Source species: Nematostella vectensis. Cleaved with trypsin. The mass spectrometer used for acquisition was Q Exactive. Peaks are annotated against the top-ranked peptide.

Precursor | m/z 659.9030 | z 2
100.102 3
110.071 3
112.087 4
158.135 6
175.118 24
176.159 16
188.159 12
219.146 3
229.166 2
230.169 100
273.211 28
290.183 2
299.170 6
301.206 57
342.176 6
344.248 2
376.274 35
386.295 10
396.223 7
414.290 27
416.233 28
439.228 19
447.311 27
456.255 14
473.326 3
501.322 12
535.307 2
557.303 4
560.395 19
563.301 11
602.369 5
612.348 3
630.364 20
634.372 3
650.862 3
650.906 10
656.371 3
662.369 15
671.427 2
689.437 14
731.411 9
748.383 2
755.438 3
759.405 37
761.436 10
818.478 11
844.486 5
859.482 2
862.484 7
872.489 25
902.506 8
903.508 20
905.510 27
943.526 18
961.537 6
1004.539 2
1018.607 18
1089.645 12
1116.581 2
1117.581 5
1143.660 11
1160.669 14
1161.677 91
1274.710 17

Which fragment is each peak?
intact tag = 230.169; b1 = 301.206; b5 = 759.405; y1 = 376.274; a1 = 273.211; b2 = 414.290; y6 = 905.510; y2 = 447.311; b6 = 872.489; b4 = 630.364; y3 = 560.395; b7 = 943.526; y4 = 689.437; b3 = 501.322; y5 = 818.478; a2 = 386.295; a5 = 731.411; a4 = 602.369; a3 = 473.326; b4-H2O = 612.348; y4-H2O = 671.427

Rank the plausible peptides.
(+229.16)-ALSEELAK(+229.16)
Confidence in the match: almost certain

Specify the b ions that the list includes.
b1, b2, b3, b4, b5, b6 and b7.

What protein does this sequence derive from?
Hcy-binding domain-containing protein (NEMVEDRAFT_v1g236455, A7RLS1), residues 303 to 310.

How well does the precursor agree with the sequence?
The calculated m/z comes out at 659.9028, for an error of +0.4 ppm.

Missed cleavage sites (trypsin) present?
Count: 0.